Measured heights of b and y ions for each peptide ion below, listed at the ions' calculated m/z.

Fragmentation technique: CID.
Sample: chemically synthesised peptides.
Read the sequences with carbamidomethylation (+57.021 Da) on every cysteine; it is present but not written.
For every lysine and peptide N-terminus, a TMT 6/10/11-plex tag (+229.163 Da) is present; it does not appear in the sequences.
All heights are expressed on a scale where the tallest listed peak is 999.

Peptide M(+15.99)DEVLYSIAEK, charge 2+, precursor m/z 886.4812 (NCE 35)
mz:376.276, h:859, id:y1+
mz:377.206, h:240, id:b1+
mz:470.271, h:10, id:y6++
mz:492.233, h:360, id:b2+
mz:505.318, h:370, id:y2+
mz:576.355, h:749, id:y3+
mz:621.275, h:260, id:b3+
mz:640.869, h:220, id:y9++
mz:689.440, h:360, id:y4+
mz:720.344, h:380, id:b4+
mz:776.472, h:999, id:y5+
mz:833.428, h:509, id:b5+
mz:939.535, h:769, id:y6+
mz:996.491, h:370, id:b6+
mz:1052.619, h:669, id:y7+
mz:1083.523, h:200, id:b7+
mz:1151.687, h:420, id:y8+
mz:1196.607, h:100, id:b8+
mz:1267.644, h:200, id:b9+
mz:1280.730, h:769, id:y9+
mz:1395.757, h:340, id:y10+
mz:1396.687, h:490, id:b10+

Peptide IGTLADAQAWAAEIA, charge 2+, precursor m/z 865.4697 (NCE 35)
mz:474.256, h:100, id:y5+
mz:614.407, h:200, id:b4+
mz:660.335, h:200, id:y6+
mz:685.445, h:300, id:b5+
mz:731.372, h:100, id:y7+
mz:800.472, h:300, id:b6+
mz:871.509, h:100, id:b7+
mz:999.567, h:400, id:b8+
mz:1070.604, h:999, id:b9+
mz:1256.684, h:900, id:b10+
mz:1327.721, h:400, id:b11+
mz:1398.758, h:200, id:b12+
mz:1527.800, h:100, id:b13+

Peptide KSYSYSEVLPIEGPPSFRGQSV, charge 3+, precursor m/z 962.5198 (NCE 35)
mz:419.265, h:10, id:b3++
mz:462.781, h:20, id:b4++
mz:487.756, h:30, id:y9++
mz:544.313, h:30, id:b5++
mz:546.299, h:10, id:y5+
mz:587.829, h:70, id:b6++
mz:652.350, h:759, id:b7++
mz:685.857, h:140, id:y13++
mz:693.368, h:40, id:y6+
mz:701.885, h:839, id:b8++
mz:742.399, h:70, id:y14++
mz:758.427, h:999, id:b9++
mz:780.400, h:20, id:y7+
mz:806.953, h:70, id:b10++
mz:837.523, h:10, id:b3+
mz:863.495, h:100, id:b11++
mz:877.453, h:60, id:y8+
mz:899.970, h:10, id:y17++
mz:928.016, h:280, id:b12++
mz:974.505, h:260, id:y9+
mz:1005.053, h:10, id:b14++
mz:1031.527, h:410, id:y10+
mz:1087.619, h:20, id:b5+
mz:1097.096, h:10, id:b16++
mz:1160.569, h:180, id:y11+
mz:1170.630, h:10, id:b17++
mz:1174.651, h:20, id:b6+
mz:1248.681, h:10, id:b18++
mz:1273.654, h:50, id:y12+
mz:1303.693, h:40, id:b7+
mz:1341.221, h:10, id:b20++
mz:1370.706, h:689, id:y13+
mz:1402.762, h:100, id:b8+
mz:1483.790, h:60, id:y14+
mz:1515.846, h:270, id:b9+
mz:1582.859, h:10, id:y15+
mz:1912.047, h:10, id:b13+

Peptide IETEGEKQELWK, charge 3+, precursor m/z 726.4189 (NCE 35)
mz:343.254, h:240, id:b1+
mz:376.276, h:440, id:y1+
mz:472.297, h:380, id:b2+
mz:562.355, h:649, id:y2+
mz:573.345, h:110, id:b3+
mz:623.358, h:460, id:b7++
mz:645.403, h:999, id:y6++
mz:675.439, h:539, id:y3+
mz:687.387, h:30, id:b8++
mz:702.387, h:440, id:b4+
mz:709.924, h:50, id:y7++
mz:738.435, h:789, id:y8++
mz:751.909, h:789, id:b9++
mz:759.409, h:80, id:b5+
mz:802.956, h:170, id:y9++
mz:804.482, h:250, id:y4+
mz:808.451, h:40, id:b10++
mz:853.480, h:829, id:y10++
mz:888.451, h:470, id:b6+
mz:901.490, h:270, id:b11++
mz:918.001, h:609, id:y11++
mz:932.540, h:230, id:y5+
mz:1245.709, h:30, id:b7+
mz:1289.798, h:10, id:y6+
mz:1475.862, h:20, id:y8+
mz:1502.810, h:30, id:b9+
mz:1615.894, h:40, id:b10+

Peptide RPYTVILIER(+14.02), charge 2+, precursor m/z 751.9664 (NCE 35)
mz:318.177, h:20, id:y2+
mz:386.271, h:260, id:b1+
mz:423.755, h:20, id:b5++
mz:431.261, h:20, id:y3+
mz:480.297, h:130, id:b6++
mz:536.839, h:310, id:b7++
mz:544.345, h:80, id:y4+
mz:559.334, h:20, id:y9++
mz:593.381, h:220, id:b8++
mz:646.387, h:30, id:b3+
mz:657.429, h:40, id:y5+
mz:657.903, h:370, id:b9++
mz:846.503, h:30, id:b5+
mz:857.545, h:40, id:y7+
mz:959.588, h:110, id:b6+
mz:1020.609, h:10, id:y8+
mz:1072.672, h:140, id:b7+
mz:1117.662, h:999, id:y9+
mz:1185.756, h:110, id:b8+
mz:1314.798, h:440, id:b9+